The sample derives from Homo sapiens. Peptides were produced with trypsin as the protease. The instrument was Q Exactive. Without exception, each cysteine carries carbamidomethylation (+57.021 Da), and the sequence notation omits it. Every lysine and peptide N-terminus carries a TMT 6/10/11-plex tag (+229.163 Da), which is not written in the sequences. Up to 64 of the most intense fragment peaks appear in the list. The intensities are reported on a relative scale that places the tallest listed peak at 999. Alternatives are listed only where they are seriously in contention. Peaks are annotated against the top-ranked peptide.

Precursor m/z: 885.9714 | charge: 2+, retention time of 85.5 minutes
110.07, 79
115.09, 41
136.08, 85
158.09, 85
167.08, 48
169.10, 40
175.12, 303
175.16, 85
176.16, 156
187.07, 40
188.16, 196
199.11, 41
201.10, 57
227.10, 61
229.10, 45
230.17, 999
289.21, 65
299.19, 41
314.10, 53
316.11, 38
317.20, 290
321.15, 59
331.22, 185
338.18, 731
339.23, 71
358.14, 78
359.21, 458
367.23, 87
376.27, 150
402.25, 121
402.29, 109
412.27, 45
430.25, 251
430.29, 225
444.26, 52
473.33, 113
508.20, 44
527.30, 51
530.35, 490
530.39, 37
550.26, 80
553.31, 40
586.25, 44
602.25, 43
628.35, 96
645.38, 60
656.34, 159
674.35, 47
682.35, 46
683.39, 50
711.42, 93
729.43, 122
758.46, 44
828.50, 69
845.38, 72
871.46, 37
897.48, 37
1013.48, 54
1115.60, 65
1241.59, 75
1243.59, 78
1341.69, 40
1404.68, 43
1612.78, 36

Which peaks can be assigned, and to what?
376.27,y1
473.33,y2
530.35,y3
645.38,y4
758.46,y5
444.26,y6^2
1115.60,y8
1341.69,y10
359.21,b1
430.25,b2
527.30,b3
656.34,b4
1013.48,b7
1241.59,b9
628.35,y4-17
331.22,a1
402.25,a2
358.14,int EPM
586.25,int PMELD
230.17,intact tag

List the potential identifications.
{"EAPEPMELDGPK": "99%"}

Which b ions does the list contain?
b1, b2, b3, b4, b7 and b9.

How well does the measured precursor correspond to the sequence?
By calculation the m/z is 885.9710, which means an error of +0.4 ppm.

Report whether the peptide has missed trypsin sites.
It has none.